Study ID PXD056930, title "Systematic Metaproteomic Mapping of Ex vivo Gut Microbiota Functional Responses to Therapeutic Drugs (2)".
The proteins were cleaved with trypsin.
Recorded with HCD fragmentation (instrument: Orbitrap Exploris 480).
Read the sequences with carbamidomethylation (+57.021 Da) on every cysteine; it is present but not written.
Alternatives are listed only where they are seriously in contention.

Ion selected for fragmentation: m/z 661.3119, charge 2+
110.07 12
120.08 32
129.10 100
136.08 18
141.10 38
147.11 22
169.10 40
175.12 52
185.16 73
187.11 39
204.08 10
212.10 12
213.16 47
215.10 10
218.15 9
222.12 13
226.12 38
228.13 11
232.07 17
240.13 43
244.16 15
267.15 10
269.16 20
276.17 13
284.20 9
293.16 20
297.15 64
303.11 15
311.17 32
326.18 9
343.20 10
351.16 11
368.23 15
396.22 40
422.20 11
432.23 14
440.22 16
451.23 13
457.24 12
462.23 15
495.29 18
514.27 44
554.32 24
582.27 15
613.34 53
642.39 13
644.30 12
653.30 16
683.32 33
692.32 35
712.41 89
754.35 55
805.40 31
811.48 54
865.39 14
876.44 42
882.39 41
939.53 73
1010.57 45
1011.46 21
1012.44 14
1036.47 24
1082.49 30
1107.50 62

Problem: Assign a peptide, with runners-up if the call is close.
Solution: [Gln->pyro-Glu]-QKAEQATMFER (high)

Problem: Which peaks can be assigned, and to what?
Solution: 175.12 is y1+, 451.23 is y3+, 582.27 is y4+, 683.32 is y5+, 754.35 is y6+, 1011.46 is y8+, 1082.49 is y9+, 240.13 is b2+, 311.17 is b3+, 440.22 is b4+, 865.39 is y7-NH3+, 222.12 is b2-H2O+, 293.16 is b3-H2O+, 422.20 is b4-H2O+, 457.24 is int(KAEQ), 120.08 is Imm-F
Likely co-fragmented peptide: LVACALTEGETR/2 at m/z 660.33, with 213.16 is b2+, 276.17 is y2+, 284.20 is b3+, 462.23 is y4+, 692.32 is y6+, 805.40 is y7+, 876.44 is y8+, 1036.47 is y9+, 1107.50 is y10+